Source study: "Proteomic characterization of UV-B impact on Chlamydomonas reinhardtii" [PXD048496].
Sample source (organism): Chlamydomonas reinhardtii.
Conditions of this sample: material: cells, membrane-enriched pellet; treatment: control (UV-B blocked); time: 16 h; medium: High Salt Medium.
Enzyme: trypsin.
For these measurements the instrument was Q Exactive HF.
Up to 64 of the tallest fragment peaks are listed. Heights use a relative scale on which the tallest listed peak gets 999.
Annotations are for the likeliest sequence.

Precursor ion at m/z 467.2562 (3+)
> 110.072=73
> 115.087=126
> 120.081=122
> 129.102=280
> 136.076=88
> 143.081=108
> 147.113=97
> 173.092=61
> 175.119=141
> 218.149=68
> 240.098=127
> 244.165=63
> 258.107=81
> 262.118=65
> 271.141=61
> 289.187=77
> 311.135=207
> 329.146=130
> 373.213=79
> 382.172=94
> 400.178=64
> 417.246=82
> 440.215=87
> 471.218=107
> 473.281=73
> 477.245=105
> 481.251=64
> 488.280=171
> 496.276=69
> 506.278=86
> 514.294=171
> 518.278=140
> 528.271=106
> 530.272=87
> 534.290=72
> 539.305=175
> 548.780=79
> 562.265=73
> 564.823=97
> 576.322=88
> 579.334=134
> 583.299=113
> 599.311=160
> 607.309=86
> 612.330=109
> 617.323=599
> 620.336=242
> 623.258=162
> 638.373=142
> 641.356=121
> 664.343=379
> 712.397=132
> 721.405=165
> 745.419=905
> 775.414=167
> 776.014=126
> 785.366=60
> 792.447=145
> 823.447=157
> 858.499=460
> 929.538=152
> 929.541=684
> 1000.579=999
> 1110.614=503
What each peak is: 115.087 a2, 129.102 y1-H2O, 143.081 b2, 147.113 y1, 218.149 y2, 240.098 EQ-H2O internal, 258.107 EQ internal, 271.141 QAA internal, 289.187 y3, 311.135 AEQ-H2O internal, 329.146 AEQ internal, 373.213 y7++, 382.172 b4-H2O, 400.178 b4, 417.246 y4, 471.218 b5, 488.280 y5, 564.823 y11++, 583.299 b12-NH3++, 599.311 y6-H2O, 617.323 y6, 620.336 y12-H2O++, 745.419 y7, 858.499 y8, 929.541 y9, 1000.579 y10, 1110.614 y11-H2O
Match: AAEQAALKEAQAAK
Est. probability: 0.99
Precursor error: +0.1 ppm | Protein match: Uncharacterized protein (CHLRE_05g244050v5, A0A2K3DS99) | Stretches of unproven order: none